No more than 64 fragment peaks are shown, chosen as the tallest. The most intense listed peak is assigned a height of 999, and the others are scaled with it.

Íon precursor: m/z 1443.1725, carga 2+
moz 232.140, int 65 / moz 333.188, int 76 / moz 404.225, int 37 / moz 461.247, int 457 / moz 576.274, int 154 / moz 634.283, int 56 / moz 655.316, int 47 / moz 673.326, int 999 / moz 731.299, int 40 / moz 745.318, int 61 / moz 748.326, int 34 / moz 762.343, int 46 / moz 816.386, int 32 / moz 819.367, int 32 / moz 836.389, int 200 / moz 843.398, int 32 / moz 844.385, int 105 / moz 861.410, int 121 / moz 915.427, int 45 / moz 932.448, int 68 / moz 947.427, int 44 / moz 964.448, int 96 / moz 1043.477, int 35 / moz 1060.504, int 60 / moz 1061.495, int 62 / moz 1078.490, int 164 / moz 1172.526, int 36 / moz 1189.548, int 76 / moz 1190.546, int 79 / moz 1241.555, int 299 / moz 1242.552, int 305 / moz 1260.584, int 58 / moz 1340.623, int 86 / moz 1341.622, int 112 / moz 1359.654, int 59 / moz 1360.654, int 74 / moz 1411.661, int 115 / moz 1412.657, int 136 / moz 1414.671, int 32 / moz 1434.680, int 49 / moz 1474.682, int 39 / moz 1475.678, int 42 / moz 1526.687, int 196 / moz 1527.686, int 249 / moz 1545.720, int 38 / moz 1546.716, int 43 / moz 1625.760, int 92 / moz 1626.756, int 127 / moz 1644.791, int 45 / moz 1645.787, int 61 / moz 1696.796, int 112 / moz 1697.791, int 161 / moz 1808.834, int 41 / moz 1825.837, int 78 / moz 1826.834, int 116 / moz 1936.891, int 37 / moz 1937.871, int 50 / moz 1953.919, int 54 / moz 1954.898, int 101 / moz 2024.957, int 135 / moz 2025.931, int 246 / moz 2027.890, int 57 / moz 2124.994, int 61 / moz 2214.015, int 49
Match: LAGNYDQVAQEAVDAVYNQYPN(deam)GATGR
Confidence in the match: firm
Could also be: nothing close
Chemical formula: C124H185N35O45
Calculated monoisotopic mass: 2884.3264 Da
Mass error: +1.4 ppm
Matched intensity: 84%
Bond coverage: 20 of 26
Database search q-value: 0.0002
Measured neutral mass: 2884.330 Da
Residues the ladder does not order: L1-D6, G26-R27
Ions assigned: 232.140: y2, 333.188: y3, 404.225: y4, 461.247: y5, 576.274: y6, 634.283: b6, 655.316: y7-H2O, 673.326: y7, 745.318: b7-NH3, 762.343: b7, 819.367: y8-NH3, 836.389: y8, 843.398: b8-H2O, 844.385: b8-NH3, 861.410: b8, 915.427: b9-NH3, 932.448: b9, 947.427: y9-NH3, 964.448: y9, 1043.477: b10-NH3, 1060.504: b10, 1078.490: y10, 1172.526: b11-NH3, 1189.548: b11, 1190.546: b11 M+1, 1241.555: y11, 1242.552: y11 M+1, 1260.584: b12, 1340.623: y12, 1341.622: y12 M+1, 1359.654: b13, 1360.654: b13 M+1, 1411.661: y13, 1412.657: y13 M+1, 1474.682: b14, 1475.678: b14 M+1, 1526.687: y14, 1527.686: y14 M+1, 1545.720: b15, 1546.716: b15 M+1, 1625.760: y15, 1626.756: y15 M+1, 1644.791: b16, 1645.787: b16 M+1, 1696.796: y16, 1697.791: y16 M+1, 1825.837: y17, 1826.834: y17 M+1

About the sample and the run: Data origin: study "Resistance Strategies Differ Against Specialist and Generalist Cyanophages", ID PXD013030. Enzyme: trypsin. Acquired on Q Exactive with HCD.